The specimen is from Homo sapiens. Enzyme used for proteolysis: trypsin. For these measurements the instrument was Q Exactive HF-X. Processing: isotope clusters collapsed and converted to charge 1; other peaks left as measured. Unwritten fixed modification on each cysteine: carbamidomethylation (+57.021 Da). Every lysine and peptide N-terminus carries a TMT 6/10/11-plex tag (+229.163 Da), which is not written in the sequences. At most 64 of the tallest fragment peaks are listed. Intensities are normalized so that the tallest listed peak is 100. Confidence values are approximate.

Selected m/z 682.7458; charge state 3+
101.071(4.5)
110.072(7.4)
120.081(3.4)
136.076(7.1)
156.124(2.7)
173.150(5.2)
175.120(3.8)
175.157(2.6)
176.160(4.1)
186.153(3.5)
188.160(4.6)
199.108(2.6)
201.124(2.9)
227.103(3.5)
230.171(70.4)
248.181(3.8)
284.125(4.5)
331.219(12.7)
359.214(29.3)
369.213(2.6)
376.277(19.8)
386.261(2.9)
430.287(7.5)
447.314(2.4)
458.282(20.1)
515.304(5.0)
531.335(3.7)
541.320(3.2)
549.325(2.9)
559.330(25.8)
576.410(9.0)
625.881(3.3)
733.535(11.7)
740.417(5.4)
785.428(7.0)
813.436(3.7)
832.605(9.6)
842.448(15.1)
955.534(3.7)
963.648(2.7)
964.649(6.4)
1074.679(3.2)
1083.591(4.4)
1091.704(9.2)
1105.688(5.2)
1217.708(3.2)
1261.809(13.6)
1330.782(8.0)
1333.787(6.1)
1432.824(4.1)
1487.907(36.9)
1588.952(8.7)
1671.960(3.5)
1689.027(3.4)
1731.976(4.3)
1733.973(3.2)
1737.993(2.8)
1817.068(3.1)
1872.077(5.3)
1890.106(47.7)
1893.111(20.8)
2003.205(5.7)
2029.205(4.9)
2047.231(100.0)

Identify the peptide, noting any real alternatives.
EVTPEGLQMVKK 0.99

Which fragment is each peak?
230.171 (cleaved tag) | 1487.907 (y9) | 359.214 (b1) | 559.330 (b3) | 458.282 (b2) | 376.277 (y1) | 842.448 (b6) | 1261.809 (y7) | 331.219 (a1) | 733.535 (y2) | 832.605 (y3) | 1091.704 (y5) | 1588.952 (y10) | 430.287 (a2) | 785.428 (b5) | 284.125 (internal PEG) | 101.071 (immonium Q) | 1083.591 (b8) | 531.335 (a3) | 955.534 (b7) | 1074.679 (y5-NH3) | 541.320 (b3-H2O) | 963.648 (y4)

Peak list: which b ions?
b1, b2, b3, b5, b6, b7 and b8.

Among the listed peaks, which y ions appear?
y1, y2, y3, y4, y5, y7, y9 and y10.

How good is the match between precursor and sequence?
By calculation the m/z is 682.7461, which means an error of -0.4 ppm.